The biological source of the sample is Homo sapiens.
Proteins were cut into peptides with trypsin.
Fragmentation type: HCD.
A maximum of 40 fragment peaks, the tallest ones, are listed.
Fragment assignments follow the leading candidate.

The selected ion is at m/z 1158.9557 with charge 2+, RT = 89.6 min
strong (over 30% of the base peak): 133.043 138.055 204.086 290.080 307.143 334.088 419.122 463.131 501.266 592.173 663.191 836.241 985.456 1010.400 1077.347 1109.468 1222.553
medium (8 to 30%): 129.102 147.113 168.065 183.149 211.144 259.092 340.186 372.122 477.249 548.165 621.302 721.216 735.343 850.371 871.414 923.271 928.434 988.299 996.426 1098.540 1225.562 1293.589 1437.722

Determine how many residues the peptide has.
Peptide length = 20 residues.

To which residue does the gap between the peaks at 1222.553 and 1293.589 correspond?
Difference 71.036, in line with alanine (A) (residue mass 71.037).

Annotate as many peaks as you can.
147.11 is y1, 307.14 is y2, 477.25 is y4, 621.30 is y6, 735.34 is y7, 850.37 is y8, 1010.40 is y9, 1109.47 is y10, 1222.55 is y11, 1293.59 is y12, 334.09 is b2, 463.13 is b3, 592.17 is b4, 721.22 is b5, 836.24 is b6, 923.27 is b7, 129.10 is y1-H2O, 1077.35 is b9-H2O, 259.09 is int. EE, 290.08 is int. C[Carbamidomethyl]E, 419.12 is int. C[Carbamidomethyl]EE, 548.17 is int. C[Carbamidomethyl]EEE, 133.04 is Imm-C(cam)

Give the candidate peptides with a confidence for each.
[Acetyl]-MC[Carbamidomethyl]EEEDSTALVC[Carbamidomethyl]DNGSGLC[Carbamidomethyl]K
Estimated probability: 0.99

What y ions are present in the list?
y1, y2, y4, y6, y7, y8, y9, y10, y11 and y12.